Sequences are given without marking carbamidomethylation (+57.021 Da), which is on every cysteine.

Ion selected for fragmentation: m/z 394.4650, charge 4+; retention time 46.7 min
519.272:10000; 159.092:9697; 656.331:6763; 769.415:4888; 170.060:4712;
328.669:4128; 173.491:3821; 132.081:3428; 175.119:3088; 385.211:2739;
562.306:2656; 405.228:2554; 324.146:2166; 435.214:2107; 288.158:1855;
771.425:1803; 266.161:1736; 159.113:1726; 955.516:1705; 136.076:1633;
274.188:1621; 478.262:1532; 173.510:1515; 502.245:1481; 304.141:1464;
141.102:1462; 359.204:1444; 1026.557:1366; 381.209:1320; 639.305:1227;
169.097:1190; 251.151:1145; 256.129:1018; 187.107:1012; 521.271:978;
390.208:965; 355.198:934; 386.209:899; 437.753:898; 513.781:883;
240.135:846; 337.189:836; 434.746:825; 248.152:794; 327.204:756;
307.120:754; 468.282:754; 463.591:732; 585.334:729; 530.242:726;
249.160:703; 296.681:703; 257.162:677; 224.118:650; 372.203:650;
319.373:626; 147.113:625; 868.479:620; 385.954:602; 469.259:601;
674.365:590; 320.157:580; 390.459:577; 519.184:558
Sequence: WHKPASVLHNMVR
Certainty: 0.99
Alternative assignments: none close
Modifications: none | Error: +0.6 ppm | Intensity explained: 68% | Bond coverage: 12 of 12 | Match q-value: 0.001 | Precursor neutral mass: 1573.831 Da | Peptide ends: one end was not made by the enzyme | Residues the ladder does not order: none
Matched peaks:
m/z 175.119: y1
m/z 274.188: y2
m/z 405.228: y3
m/z 519.272: y4
m/z 656.331: y5
m/z 328.669: y5^2+
m/z 769.415: y6
m/z 385.211: y6^2+
m/z 868.479: y7
m/z 434.746: y7^2+
m/z 955.516: y8
m/z 478.262: y8^2+
m/z 1026.557: y9
m/z 513.781: y9^2+
m/z 562.306: y10^2+
m/z 463.591: y12^3+
m/z 324.146: b2
m/z 257.162: y2-NH3
m/z 502.245: y4-NH3
m/z 639.305: y5-NH3
m/z 320.157: y5-NH3^2+
m/z 469.259: y8-H2O^2+
m/z 435.214: b3-NH3
m/z 390.208: prec-NH3^4+
m/z 141.102: int(PA-CO)
m/z 159.113: int(SV-CO)
m/z 169.097: int(PA)
m/z 187.107: int(SV)
m/z 251.151: int(LH)
m/z 256.129: int(PAS)
m/z 266.161: int(HK)
m/z 355.198: int(PASV)
m/z 468.282: int(PASVL)
m/z 159.092: W immonium
m/z 390.459: prec-NH3^4+ isotope

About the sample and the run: enzyme=trypsin. Fragmentation was done with HCD.